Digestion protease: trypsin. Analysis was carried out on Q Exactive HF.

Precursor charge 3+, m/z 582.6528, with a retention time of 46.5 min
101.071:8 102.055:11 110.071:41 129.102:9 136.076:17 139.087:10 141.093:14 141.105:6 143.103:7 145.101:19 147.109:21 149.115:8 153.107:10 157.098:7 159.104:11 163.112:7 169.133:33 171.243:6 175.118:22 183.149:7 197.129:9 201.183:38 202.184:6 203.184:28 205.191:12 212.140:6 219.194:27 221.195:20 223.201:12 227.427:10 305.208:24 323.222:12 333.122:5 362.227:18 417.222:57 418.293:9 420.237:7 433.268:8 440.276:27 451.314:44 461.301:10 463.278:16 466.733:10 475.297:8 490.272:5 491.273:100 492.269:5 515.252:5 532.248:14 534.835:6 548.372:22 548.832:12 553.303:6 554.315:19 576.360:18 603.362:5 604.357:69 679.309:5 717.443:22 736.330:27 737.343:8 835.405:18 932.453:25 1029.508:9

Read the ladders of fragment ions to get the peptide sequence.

Precursor neutral mass is 1744.937 Da (m/z 582.6528, charge state 3+).

y-ion ladder, read starting at the C-terminus, from H2O plus a proton (19.018):
y1 175.118: +156.100 = R
y3 417.222: +242.104 = a gap that could be N + Q
y4 532.248: +115.026 = perhaps D
y5 679.309: +147.061 = F
y6 736.330: +57.021 = G
y7 835.405: +99.075 = V
y8 932.453: +97.048 = P
y9 1029.508: +97.055 = P
Gap from the last y ion to MH+: 716.44 = a gap of unknown composition

The b-ion series, read from the N-terminus, with a start of 1.007 (one proton):
b1 362.227: +361.220 = G with the terminal +304.21
b2 491.273: +129.046 = E
b3 604.357: +113.084 = L/I
b4 717.443: +113.086 = L/I

The steps fix [iTRAQ8plex]-GELLPPVGF[115.026 Da][242.104 Da]R, where a mass stands for residues that they leave open. I and L are not distinguished.

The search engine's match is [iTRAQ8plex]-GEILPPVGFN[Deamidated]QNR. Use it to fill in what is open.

115.026 Da is N[Deamidated], whose residues add up to 115.027.
242.104 Da is QN, whose residues add up to 242.102.
Whole peptide: calculated 1744.941 Da, measured 1744.937.

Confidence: strong
Other possibilities: [iTRAQ8plex]-GEILPPVGFNQN[Deamidated]R, very weak
Marked peaks (best match): 101.071 [imm(Q)], 102.055 [imm(E)], 175.118 [y1+], 362.227 [b1+], 417.222 [y3+], 463.278 [a2+], 466.733 [y8++], 491.273 [b2+], 515.252 [y9++], 532.248 [y4+], 576.360 [a3+], 604.357 [b3+], 679.309 [y5+], 717.443 [b4+], 736.330 [y6+], 835.405 [y7+], 932.453 [y8+], 1029.508 [y9+]